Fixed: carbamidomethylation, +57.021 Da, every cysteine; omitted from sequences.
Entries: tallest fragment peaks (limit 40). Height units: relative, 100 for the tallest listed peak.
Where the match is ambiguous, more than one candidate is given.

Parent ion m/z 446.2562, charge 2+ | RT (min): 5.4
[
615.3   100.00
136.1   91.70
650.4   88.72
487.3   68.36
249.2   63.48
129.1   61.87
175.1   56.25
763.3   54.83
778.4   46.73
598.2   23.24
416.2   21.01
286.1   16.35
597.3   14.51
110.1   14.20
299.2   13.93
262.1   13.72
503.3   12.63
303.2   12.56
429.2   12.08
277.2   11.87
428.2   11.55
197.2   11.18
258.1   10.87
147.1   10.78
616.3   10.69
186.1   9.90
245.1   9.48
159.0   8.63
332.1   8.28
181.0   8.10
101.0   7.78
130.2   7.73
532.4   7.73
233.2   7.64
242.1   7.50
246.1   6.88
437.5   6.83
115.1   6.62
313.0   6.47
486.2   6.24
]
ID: LYQAIQR [90%]; else QLFVQTR [5%]
Different peptides fit this precursor.
Mods: none
Explained intensity: 55%
Cleavages seen: 6 of 6
Precursor neutral mass: 890.498 Da
Order taken from the database: none
Fragment assignments (best match): 175.1 (y1); 303.2 (y2); 416.2 (y3); 487.3 (y4); 615.3 (y5); 778.4 (y6); 277.2 (b2); 286.1 (y2-NH3); 597.3 (y5-H2O); 598.2 (y5-NH3); 249.2 (a2); 136.1 (Imm-Y); 616.3 (y5 M+1)

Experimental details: The sample was digested using trypsin. The mass spectrometer was Orbitrap Fusion Lumos. Fragment masses are of low resolution, good to about 0.5 m/z.